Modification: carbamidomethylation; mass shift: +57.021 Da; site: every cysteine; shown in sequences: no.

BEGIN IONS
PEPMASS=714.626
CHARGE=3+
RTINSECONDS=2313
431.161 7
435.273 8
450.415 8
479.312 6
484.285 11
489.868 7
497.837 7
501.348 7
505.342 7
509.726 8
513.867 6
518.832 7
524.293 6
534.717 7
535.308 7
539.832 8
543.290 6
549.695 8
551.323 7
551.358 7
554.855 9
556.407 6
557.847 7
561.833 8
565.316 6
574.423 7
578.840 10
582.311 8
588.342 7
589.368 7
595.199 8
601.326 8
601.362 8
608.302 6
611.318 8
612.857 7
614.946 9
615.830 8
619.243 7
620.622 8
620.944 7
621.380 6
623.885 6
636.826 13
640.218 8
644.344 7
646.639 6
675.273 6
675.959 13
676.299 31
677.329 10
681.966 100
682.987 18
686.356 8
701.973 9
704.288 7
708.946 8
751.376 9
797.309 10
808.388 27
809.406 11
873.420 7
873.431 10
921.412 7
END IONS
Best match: unassigned

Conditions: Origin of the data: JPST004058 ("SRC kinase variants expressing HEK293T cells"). Source organism: Homo sapiens. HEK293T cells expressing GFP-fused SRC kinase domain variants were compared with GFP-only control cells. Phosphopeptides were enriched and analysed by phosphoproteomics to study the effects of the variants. Conditions of this sample: strain: HEK293T; material: cell lysate; extract: TiO2 phosphopeptide enrichment. The protein sample was treated with trypsin for digestion.